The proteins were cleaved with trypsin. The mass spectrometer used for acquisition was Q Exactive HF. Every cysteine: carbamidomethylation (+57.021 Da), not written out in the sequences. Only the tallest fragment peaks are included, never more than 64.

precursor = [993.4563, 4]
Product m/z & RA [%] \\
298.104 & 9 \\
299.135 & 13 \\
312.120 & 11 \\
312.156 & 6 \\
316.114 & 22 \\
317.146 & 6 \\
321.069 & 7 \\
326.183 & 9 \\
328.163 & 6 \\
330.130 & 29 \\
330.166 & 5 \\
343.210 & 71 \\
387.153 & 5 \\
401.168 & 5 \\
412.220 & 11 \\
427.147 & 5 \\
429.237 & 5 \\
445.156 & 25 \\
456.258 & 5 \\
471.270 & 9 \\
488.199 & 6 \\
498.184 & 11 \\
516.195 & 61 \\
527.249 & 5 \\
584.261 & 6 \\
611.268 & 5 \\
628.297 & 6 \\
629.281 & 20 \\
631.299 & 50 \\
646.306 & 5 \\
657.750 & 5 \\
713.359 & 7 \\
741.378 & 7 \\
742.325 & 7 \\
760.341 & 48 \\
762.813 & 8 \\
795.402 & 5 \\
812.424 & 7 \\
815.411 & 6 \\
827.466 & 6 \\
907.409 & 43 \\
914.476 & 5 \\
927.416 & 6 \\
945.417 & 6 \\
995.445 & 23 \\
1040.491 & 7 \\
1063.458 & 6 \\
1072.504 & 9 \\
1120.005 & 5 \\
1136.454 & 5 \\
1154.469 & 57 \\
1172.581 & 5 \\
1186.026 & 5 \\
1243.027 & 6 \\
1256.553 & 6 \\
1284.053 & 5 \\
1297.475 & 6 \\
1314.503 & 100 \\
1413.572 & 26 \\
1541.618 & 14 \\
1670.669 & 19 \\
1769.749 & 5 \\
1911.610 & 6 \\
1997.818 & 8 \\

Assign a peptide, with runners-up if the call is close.
DAEEAISQTIDTIVDMIKNNVEQVCCSFECQPAR
Match probability: 99%
Next best: none

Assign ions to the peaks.
343.210 y3 +PAR
471.270 y4 +Q
631.299 y5 +C
760.341 y6 +E
907.409 y7 +F
1154.469 y9 +CS
1314.503 y10 +C
657.750 y10 2+
1413.572 y11 +V
1541.618 y12 +Q
1670.669 y13 +E
1769.749 y14 +V
1997.818 y16 +NN
1063.458 y17 2+ +K
1120.005 y18 2+ +I
1243.027 y20 2+ +DM
316.114 b3 +DAE
445.156 b4 +E
516.195 b5 +A
629.281 b6 +I
945.417 b9 +SQT
326.183 y3-NH3
742.325 y6-H2O
1136.454 y9-H2O
1297.475 y10-NH3
762.813 y12-NH3 2+
1284.053 y21-NH3 2+
298.104 b3-H2O
427.147 b4-H2O
498.184 b5-H2O
611.268 b6-H2O
927.416 b9-H2O
1040.491 b10-H2O
1256.553 b12-H2O
488.199 a5
299.135 internal SQT-H2O
312.120 internal AEE-H2O
312.156 internal TID-H2O
317.146 internal SQT
321.069 internal CC
328.163 internal NNV
330.130 internal AEE
330.166 internal TID
401.168 internal AEEA
429.237 internal DTIV
456.258 internal KNNV

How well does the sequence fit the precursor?
From the calculated m/z, 993.4536, an error of +2.7 ppm follows.

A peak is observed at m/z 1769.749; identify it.
Peak at m/z 1769.749, assigned y14: the last 14 residues (VEQVCCSFECQPAR), charge 1+.

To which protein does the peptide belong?
Collagen alpha-1(VI) chain (COL6A1, P12109), residues 223 to 256.

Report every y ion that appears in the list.
y3, y4, y5, y6, y7, y9, y10, y11, y12, y13, y14, y16, y17, y18 and y20.